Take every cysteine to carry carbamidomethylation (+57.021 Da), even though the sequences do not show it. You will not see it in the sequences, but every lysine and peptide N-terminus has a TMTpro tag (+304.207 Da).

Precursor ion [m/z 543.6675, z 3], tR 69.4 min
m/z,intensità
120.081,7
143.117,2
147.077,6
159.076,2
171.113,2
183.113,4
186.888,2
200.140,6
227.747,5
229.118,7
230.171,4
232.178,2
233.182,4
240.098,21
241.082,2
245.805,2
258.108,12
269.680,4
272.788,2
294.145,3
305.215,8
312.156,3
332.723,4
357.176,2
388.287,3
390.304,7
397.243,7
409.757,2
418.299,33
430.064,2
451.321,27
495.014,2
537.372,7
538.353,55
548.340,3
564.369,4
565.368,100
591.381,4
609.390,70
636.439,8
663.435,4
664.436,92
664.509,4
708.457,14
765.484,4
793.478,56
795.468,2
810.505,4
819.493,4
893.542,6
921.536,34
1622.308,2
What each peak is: [(120.081, "Imm-F"), (143.117, "internal VA-CO"), (159.076, "internal AS"), (171.113, "internal VA"), (229.118, "internal VE"), (240.098, "internal EQ-H2O"), (258.108, "internal EQ"), (269.680, "y2++"), (305.215, "tag ion"), (357.176, "internal VEQ"), (390.304, "a1"), (409.757, "y5-H2O++"), (418.299, "b1"), (451.321, "y1"), (537.372, "a2"), (538.353, "y2"), (565.368, "b2"), (591.381, "y3-H2O"), (609.390, "y3"), (636.439, "a3"), (664.436, "b3"), (708.457, "y4"), (765.484, "a4"), (793.478, "b4"), (819.493, "y5-NH3"), (893.542, "a5"), (921.536, "b5")]
Candidate peptides:
#1 LFVEQVASK, high
Mods: only the fixed ones
Chemical formula: C63[13C]14H127N13[15N]4O20
Precursor error: +0.8 ppm
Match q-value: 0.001
Protein match: La-related protein 4 (LARP4, Q71RC2)
Position in protein: 3-11
Organism: Homo sapiens
Specificity: one end was not made by the enzyme

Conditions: Sample: Homo sapiens. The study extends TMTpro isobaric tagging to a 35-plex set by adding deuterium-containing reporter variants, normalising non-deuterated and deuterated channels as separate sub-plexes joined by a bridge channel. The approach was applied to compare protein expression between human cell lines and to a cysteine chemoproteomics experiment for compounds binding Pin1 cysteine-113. Experimental condition: material: cells. The protease here was trypsin. The spectra were recorded with HCD fragmentation.